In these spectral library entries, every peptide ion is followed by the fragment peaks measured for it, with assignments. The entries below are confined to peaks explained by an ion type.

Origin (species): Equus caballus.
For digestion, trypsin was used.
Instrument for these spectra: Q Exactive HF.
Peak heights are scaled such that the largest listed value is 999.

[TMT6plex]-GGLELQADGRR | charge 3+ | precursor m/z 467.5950
112.087 185 imm R-NH3
158.092 291 y1-NH3+
175.119 999 y1+
194.624 292 y3++
230.170 514 tag ion
331.217 85 y2+
344.213 106 b2+
371.215 102 y3-NH3+
429.302 125 a3+
457.297 236 b3+
558.345 113 a4+
586.339 462 b4+
699.423 83 b5+
Confidence in the match: 99%

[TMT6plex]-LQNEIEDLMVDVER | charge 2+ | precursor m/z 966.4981
158.092 129 y1-NH3+
175.119 771 y1+
229.118 109 int(DL)
230.170 999 tag ion
315.259 292 a1+
343.254 457 b1+
403.229 814 y3+
471.313 226 b2+
518.256 99 y4+
585.355 144 b3+
686.402 151 a4+
714.397 372 b4+
827.483 140 b5+
861.449 547 y7+
956.524 103 b6+
976.475 117 y8+
1071.551 511 b7+
1184.634 152 b8+
1218.603 104 y10+
1572.723 92 y13-NH3+
Confidence in the match: 99%

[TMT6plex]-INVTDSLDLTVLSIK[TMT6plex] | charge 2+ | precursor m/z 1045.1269
230.170 999 tag ion
315.259 118 a1+
343.254 155 b1+
376.275 930 y1+
457.297 208 b2+
489.359 365 y2+
528.370 86 a3+
556.365 92 b3+
576.392 174 y3+
689.475 118 y4+
772.440 205 b5+
1002.675 67 y7+
Confidence in the match: 99%

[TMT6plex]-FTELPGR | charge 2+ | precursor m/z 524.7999
112.087 152 imm R-NH3
120.081 252 imm F
155.081 156 int(PG)
158.092 227 y1-NH3+
175.119 709 y1+
215.114 100 y2-NH3+
230.170 999 tag ion
231.097 81 int(TE)
312.166 608 y3-NH3+
329.193 281 y3+
349.243 126 a1+
377.238 162 b1+
442.277 370 y4+
478.286 208 b2+
579.333 197 a3+
589.319 63 b3-H2O+
607.328 897 b3+
672.366 150 y6+
692.418 95 a4+
720.412 228 b4+
Confidence in the match: 99%

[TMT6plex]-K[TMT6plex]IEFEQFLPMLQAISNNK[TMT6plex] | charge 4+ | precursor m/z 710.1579
120.081 221 imm F
200.103 32 int(QA)
201.105 141 int(PM-CO)
229.100 219 int(PM)
230.170 313 tag ion
242.150 66 int(LQ)
313.186 29 int(LQA)
342.184 69 int(LPM)
376.275 200 y1+
415.280 54 b3++
470.243 64 int(PMLQ)
488.814 34 b4++
490.318 301 y2+
553.336 170 b5++
617.365 892 b6++
674.367 32 y4-NH3+
690.899 999 b7++
747.441 703 b8++
795.968 61 b9++
861.488 68 b10++
1105.665 40 b5+
1233.724 52 b6+
1380.795 51 b7+
1493.876 49 b8+
Confidence in the match: 99%